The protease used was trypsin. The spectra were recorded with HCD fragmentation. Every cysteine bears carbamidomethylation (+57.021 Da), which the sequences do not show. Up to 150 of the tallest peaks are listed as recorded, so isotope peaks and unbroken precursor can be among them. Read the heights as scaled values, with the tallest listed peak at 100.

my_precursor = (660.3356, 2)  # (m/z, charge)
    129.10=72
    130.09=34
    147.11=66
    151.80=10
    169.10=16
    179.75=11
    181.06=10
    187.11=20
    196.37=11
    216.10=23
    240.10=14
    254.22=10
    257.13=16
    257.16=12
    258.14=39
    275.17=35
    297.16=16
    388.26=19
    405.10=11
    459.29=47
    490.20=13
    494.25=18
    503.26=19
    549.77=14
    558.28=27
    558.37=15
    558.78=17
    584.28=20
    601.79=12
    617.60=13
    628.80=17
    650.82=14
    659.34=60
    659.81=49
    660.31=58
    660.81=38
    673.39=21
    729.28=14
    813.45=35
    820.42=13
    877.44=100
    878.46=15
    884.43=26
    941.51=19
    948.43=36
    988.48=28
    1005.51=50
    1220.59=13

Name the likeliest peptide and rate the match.
VSQQGM[Oxidation]DVALQK
Confidence: near certain
Close rivals: nothing close

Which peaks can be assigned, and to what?
mz,ion
129.10,y(1)-18
130.09,y(1)-17
147.11,y(1)
169.10,b(2)-18
187.11,b(2)
216.10,int(SQ)
257.16,y(2)-18
258.14,y(2)-17
275.17,y(2)
297.16,b(3)-18
388.26,y(3)
459.29,y(4)
494.25,y(9)-18^2
558.28,y(10)-18^2
558.78,y(10)-18^2 isotope
601.79,y(11)-18^2
673.39,y(6)
813.45,y(8)-64
820.42,y(7)
877.44,y(8)
941.51,y(9)-64
988.48,y(9)-17
1005.51,y(9)
1220.59,y(11)

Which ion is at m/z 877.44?
The peak at m/z 877.44 is assigned to y(8), which represents the last 8 residues (GMDVALQK), charge 1+.

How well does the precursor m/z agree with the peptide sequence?
Calculated m/z 660.3348 implies an error of +1.2 ppm.

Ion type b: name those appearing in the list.
b2.

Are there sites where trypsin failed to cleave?
None were missed.